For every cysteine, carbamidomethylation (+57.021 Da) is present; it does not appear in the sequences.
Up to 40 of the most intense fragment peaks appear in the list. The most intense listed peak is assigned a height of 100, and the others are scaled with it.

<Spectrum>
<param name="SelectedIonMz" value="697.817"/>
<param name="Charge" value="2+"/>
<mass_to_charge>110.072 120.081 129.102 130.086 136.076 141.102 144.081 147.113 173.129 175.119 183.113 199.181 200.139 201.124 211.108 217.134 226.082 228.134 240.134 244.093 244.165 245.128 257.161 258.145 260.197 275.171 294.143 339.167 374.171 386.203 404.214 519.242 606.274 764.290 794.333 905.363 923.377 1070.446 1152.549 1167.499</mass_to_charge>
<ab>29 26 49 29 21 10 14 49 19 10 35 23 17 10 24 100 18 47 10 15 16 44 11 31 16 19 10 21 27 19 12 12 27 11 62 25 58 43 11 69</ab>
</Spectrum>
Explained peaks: 120.081 is imm(F), 129.102 is y1-H2O+, 130.086 is y1-NH3+, 147.113 is y1+, 200.139 is a2+, 211.108 is b2-NH3+, 217.134 is PF-CO internal, 228.134 is b2+, 245.128 is PF internal, 257.161 is y2-H2O+, 258.145 is y2-NH3+, 275.171 is y2+, 374.171 is PFE internal, 386.203 is y3-H2O+, 404.214 is y3+, 519.242 is y4+, 606.274 is y5+, 794.333 is y7+, 905.363 is y8-H2O+, 923.377 is y8+, 1070.446 is y9+, 1167.499 is y10+
Potential peptides:
1. INPFEGMSDEQK - 0.99
Calculated monoisotopic mass: 1393.6184 Da; Share of listed intensity explained: 73%; Bonds covered: 9 of 11; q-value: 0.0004; Neutral mass: 1393.619 Da

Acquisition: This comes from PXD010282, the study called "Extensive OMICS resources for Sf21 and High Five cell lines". Species listed for the study: Spodoptera frugiperda and Trichoplusia ni. Sample details: strain: Sf21; material: cells; extract: tryptic peptides, high pH reversed-phase prefractionated; method: MaxQuant Andromeda peak list, HCD FTMS. The protease used was trypsin. Multiply charged fragments may be listed at their singly charged m/z, since the data were charge-deconvoluted.